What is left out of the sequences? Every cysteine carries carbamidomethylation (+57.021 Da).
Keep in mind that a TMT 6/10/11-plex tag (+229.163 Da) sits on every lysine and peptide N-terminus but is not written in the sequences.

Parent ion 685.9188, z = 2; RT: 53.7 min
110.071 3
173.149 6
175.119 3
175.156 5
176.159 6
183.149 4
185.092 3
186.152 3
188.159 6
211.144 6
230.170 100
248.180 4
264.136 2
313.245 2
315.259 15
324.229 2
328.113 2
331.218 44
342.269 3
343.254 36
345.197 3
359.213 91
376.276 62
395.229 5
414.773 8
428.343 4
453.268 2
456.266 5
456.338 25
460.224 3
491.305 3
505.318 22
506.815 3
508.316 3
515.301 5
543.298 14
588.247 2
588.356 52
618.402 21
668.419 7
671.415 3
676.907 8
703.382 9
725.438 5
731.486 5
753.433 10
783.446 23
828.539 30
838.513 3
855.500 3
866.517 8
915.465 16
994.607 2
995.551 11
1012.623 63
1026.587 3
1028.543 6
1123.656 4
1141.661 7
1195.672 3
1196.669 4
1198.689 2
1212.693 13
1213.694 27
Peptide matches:
- EPSPLLEK 99%
Modifications: only the fixed ones; Elemental formula: C57[13C]8H109N11[15N]2O18; Calculated mass: 1369.8223 Da; Mass error: +0.6 ppm; Residues whose order the peaks leave open: none
Marked peaks:
mz,ion
183.149,internal PL-CO
185.092,internal PS
211.144,internal PL
230.170,intact tag
324.229,internal PLL
331.218,a1
359.213,b1
376.276,y1
395.229,internal PSPL
414.773,y5++
453.268,internal PLLE
456.266,b2
505.318,y2
506.815,y7++
508.316,internal PSPLL
515.301,a3
543.298,b3
618.402,y3
676.907,parent-H2O++
725.438,a5
731.486,y4
753.433,b5
828.539,y5
866.517,b6
994.607,y7-H2O
1012.623,y7

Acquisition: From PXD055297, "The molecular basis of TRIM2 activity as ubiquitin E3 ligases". Organisms in this study: Homo sapiens and Mus musculus. Sample conditions: method: TMT isobaric labelling, high pH reversed-phase fractionation, nanoLC-MS/MS DDA; fraction: fraction 10. The protein sample was treated with trypsin for digestion. For these spectra the fragmentation method was HCD.